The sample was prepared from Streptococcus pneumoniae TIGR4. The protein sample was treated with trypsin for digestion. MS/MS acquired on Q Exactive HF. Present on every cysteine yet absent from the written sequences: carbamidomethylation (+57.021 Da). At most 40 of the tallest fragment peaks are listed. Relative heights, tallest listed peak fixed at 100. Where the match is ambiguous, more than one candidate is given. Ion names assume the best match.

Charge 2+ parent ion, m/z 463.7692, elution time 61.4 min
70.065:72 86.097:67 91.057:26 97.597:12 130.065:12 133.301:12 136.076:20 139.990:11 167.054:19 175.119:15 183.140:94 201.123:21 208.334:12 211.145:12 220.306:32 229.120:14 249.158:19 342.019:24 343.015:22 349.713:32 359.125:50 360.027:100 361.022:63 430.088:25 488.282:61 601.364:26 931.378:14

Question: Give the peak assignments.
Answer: 70.065 -> P immonium, 86.097 -> L/I immonium, 175.119 -> y1, 201.123 -> a2, 229.120 -> b2, 349.713 -> y6^2, 488.282 -> y4, 601.364 -> y5

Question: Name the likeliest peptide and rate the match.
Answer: LDPIEALR - 0.99

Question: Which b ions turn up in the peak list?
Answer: b2.